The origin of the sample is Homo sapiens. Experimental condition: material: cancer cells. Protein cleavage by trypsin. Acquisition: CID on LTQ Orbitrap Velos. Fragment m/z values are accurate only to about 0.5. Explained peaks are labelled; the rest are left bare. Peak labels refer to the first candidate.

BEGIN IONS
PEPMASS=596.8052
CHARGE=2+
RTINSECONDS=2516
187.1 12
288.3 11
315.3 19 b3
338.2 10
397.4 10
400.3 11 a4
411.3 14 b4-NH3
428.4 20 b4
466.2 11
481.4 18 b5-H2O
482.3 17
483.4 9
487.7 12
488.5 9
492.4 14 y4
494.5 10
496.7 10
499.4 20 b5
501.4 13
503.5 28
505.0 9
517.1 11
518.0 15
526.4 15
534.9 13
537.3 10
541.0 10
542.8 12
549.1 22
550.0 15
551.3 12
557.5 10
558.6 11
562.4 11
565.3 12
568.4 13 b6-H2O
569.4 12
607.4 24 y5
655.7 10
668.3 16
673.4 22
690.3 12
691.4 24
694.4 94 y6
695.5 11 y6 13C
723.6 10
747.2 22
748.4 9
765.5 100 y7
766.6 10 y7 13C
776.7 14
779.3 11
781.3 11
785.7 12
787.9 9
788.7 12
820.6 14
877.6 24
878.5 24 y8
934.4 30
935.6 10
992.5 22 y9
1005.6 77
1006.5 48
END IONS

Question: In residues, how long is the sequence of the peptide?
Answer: It has 11 residues.

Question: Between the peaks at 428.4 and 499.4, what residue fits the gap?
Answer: The spacing comes out at 71.0. That corresponds to alanine (A), residue mass 71.0.

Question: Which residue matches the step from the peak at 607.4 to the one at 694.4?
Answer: Delta = 87.0; match: serine (S) (residue mass 87.0).

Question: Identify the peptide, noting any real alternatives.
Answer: SLNLASDMVSR, 99%

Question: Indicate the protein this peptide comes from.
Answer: Protein Aster-C (GRAMD1C, Q8IYS0), residues 599 to 609.